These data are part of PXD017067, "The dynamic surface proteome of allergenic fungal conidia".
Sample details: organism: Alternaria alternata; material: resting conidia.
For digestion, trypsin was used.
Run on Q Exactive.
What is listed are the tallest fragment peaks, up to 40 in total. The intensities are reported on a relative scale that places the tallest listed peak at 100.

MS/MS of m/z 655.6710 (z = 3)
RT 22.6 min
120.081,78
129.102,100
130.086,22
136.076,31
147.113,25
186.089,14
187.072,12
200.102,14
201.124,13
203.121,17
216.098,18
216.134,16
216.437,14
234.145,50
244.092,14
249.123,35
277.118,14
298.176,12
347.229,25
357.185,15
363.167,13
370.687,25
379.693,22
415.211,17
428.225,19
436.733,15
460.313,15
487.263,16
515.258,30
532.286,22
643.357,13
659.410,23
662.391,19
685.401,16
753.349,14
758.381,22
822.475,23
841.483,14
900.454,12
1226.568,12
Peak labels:
147.113: y1 +K
234.145: y2 +S
347.229: y3 +L
460.313: y4 +I
659.410: y6 +AQ
822.475: y7 +Y
357.185: b3 +RAE
428.225: b4 +A
515.258: b5 +S
643.357: b6 +K
758.381: b7 +D
379.693: b7++
415.211: b8++ +A
900.454: b9 +A
753.349: b14++
129.102: y1-H2O
130.086: y1-NH3
216.134: y2-H2O
249.123: b5-H2O++
370.687: b7-H2O++
487.263: a5
186.089: int. AN
187.072: int. DA
200.102: int. AQ
201.124: int. LS
216.098: int. NE-CO
244.092: int. NE
363.167: int. YAQ
136.076: imm. Y
Possible identities:
1. RAEASKDAANEYAQILSK, almost certain
Chemical formula: C83H137N25O30 | Precursor mass error: -2.6 ppm | Share of listed intensity explained: 74% | Bond coverage: 13 of 17 | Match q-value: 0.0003 | From protein: 40S ribosomal protein S6 (AA0117_g8702, A0A4Q4NB58) | Position in protein: 200-217 | Order taken from the database: R1-E3, N10-E11, A13-Q14